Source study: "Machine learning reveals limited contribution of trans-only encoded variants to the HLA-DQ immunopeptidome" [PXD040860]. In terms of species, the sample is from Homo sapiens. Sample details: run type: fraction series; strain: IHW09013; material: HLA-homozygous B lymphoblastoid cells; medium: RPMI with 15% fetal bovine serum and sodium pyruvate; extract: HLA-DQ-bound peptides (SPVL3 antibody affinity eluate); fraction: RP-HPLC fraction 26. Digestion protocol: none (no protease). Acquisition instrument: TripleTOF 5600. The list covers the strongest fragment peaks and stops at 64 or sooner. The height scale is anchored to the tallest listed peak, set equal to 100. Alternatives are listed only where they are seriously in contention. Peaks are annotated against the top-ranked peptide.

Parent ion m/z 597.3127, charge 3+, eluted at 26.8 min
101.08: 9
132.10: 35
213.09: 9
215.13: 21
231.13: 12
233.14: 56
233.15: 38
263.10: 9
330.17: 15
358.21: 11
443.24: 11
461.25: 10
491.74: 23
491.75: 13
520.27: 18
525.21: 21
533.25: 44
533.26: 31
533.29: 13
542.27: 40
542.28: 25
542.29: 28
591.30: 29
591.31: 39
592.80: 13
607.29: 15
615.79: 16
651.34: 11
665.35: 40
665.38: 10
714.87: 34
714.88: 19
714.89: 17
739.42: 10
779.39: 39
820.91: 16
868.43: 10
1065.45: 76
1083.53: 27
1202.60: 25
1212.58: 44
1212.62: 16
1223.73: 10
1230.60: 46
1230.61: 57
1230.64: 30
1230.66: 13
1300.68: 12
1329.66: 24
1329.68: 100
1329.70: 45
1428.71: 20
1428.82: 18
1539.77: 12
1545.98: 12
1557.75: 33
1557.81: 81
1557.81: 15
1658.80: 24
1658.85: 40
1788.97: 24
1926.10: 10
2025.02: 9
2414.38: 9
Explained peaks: 132.10: y1 | 233.15: y2 | 461.25: y4 | 739.42: b6 | 868.43: b7 | 491.74: b8++ | 1083.53: b9 | 542.27: b9++ | 1230.60: b10 | 615.79: b10++ | 1329.68: b11 | 665.35: b11++ | 1428.71: b12 | 714.87: b12++ | 1557.81: b13 | 779.39: b13++ | 1658.85: b14 | 215.13: y2-H2O | 443.24: y4-H2O | 533.26: b9-H2O++ | 1212.58: b10-H2O | 607.29: b10-NH3++ | 1539.77: b13-H2O | 820.91: b14-H2O++ | 1202.60: a10 | 591.31: precursor-H2O+++ | 330.17: int VET
ID: NAIRHFENTFVVETL (prob. 0.99)
Calculated monoisotopic mass: 1788.9159 Da | Mass error: +0.2 ppm | Explained intensity: 51% | Protein match: Integral membrane protein 2C (ITM2C, Q9NQX7) | Protein positions: 248-262 | Protein's organism: Homo sapiens